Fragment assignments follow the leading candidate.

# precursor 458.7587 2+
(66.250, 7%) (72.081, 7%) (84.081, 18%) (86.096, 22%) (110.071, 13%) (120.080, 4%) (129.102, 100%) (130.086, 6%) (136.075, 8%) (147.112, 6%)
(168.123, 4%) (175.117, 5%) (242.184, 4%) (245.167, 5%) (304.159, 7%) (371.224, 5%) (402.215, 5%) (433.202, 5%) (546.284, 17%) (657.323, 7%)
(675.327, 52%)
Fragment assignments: 175.117 = y1, 304.159 = y2, 433.202 = y3, 546.284 = y4, 675.327 = y5, 402.215 = y6^2+, 242.184 = b2, 371.224 = b3, 84.081 = Imm-K-NH3, 86.096 = Imm-L/I
ID: LKEIEER
How sure: 90%
Next best: none close
Elemental formula: C39H69N11O14
Theoretical neutral mass: 915.5025 Da
Precursor mass error: +0.3 ppm
Bonds covered: 6 of 6
Observed mass: 915.503 Da

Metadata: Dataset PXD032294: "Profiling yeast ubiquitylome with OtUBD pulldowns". Taxonomy: Saccharomyces cerevisiae. Sample details: material: whole cell lysate, affinity pulldown eluate; medium: YPD; time: mid-exponential phase. Proteins were proteolysed with trypsin. Data acquired on Q Exactive.